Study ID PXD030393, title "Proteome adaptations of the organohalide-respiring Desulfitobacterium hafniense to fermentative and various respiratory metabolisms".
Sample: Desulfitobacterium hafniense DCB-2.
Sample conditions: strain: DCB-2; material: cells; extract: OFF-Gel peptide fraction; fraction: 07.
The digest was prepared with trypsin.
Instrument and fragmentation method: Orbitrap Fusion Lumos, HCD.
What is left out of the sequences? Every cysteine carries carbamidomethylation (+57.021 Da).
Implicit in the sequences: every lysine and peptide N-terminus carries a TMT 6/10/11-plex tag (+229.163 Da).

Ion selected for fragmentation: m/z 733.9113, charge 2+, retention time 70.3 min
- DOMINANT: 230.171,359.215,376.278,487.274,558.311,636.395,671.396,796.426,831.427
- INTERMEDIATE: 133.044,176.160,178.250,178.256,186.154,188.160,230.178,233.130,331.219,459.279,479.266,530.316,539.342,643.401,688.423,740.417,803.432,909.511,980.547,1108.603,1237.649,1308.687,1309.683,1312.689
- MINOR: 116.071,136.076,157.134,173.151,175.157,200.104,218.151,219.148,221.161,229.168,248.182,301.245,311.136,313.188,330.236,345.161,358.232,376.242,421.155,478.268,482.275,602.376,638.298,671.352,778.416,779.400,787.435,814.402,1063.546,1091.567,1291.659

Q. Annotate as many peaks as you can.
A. 376.278 is y1, 539.342 is y2, 636.395 is y3, 796.426 is y4, 909.511 is y5, 980.547 is y6, 1108.603 is y7, 359.215 is b1, 487.274 is b2, 558.311 is b3, 671.396 is b4, 831.427 is b5, 778.416 is y4-H2O, 779.400 is y4-NH3, 814.402 is b5-NH3, 331.219 is a1, 459.279 is a2, 530.316 is a3, 643.401 is a4, 803.432 is a5, 200.104 is int QA, 313.188 is int QAL, 345.161 is int ALC, 421.155 is int CPY, 133.044 is imm(C(cam)), 136.076 is imm(Y), 230.171 is cleaved tag

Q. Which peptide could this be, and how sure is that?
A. EQALCPYK
ID confidence: very high, 99%
Close rivals: none in contention

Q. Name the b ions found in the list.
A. b1, b2, b3, b4 and b5.

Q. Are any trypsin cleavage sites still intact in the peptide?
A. Zero missed sites.